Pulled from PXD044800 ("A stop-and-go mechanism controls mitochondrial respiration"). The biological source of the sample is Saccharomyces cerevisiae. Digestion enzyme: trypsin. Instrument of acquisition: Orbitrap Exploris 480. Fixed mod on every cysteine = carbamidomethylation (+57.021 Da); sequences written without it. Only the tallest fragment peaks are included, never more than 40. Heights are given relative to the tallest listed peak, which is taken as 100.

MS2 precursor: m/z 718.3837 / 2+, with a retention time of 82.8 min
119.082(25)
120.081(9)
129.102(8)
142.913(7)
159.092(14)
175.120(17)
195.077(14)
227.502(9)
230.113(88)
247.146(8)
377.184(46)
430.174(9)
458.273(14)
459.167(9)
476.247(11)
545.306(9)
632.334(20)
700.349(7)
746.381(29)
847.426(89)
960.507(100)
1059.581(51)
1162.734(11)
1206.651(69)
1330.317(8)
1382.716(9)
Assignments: y1 +R = 175.120 | y4 +PSV = 458.273 | y5 +S = 545.306 | y6 +S = 632.334 | y7 +N = 746.381 | y8 +T = 847.426 | y9 +L = 960.507 | y10 +V = 1059.581 | y11 +F = 1206.651 | b2 +TQ = 230.113 | b3 +F = 377.184 | b4 +V = 476.247 | int(FV) = 247.146 | immonium F = 120.081
Sequence: TQFVLTNSSPSVR (firm, 99%)
Modifications: none; Molecular formula: C62H102N18O21; Calculated monoisotopic mass: 1434.7467 Da; Share of listed intensity explained: 81%; Species: Saccharomyces cerevisiae; Neutral mass: 1434.753 Da